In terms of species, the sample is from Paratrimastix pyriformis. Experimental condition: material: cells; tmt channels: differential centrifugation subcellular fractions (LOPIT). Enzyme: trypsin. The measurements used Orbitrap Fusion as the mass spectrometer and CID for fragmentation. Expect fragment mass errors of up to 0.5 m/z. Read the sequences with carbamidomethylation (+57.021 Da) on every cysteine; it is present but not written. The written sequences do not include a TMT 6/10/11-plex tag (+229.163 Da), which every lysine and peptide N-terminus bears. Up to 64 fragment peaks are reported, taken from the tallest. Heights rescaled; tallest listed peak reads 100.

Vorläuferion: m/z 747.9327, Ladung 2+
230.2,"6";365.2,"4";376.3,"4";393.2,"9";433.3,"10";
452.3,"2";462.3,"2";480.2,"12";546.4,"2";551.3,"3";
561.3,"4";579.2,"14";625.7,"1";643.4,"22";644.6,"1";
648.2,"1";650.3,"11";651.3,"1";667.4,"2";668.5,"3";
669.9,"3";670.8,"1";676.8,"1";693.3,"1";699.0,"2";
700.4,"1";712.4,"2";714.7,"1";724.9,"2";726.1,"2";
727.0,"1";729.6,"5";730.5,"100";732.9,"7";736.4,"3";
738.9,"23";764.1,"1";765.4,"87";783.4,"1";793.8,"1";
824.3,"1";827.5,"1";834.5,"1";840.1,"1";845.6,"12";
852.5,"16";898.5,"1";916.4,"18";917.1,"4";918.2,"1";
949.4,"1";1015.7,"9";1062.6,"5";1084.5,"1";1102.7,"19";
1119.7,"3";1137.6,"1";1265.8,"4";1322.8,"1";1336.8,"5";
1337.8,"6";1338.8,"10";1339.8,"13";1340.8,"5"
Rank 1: YSVADSPLGK
Match probability: 0.99
Share of listed intensity explained: 78%; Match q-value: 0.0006; Neutral mass: 1493.851 Da; Termini: one end was not made by the enzyme; Residues whose order the peaks leave open: none
Fragment matches:
- y(1), 376.3
- y(2), 433.3
- y(3), 546.4
- y(4), 643.4
- y(5), 730.5
- y(6), 845.6
- y(7), 916.4
- y(8), 1015.7
- y(9), 1102.7
- b(1), 393.2
- b(2), 480.2
- b(3), 579.2
- b(4), 650.3
- b(5), 765.4
- b(6), 852.5
- b(8), 1062.6
- b(9), 1119.7
- b(2)-18, 462.3
- b(3)-18, 561.3
- a(1), 365.2
- a(2), 452.3
- a(3), 551.3
- precursor-18^2, 738.9
- y(4) iso1, 644.6
- b(4) iso1, 651.3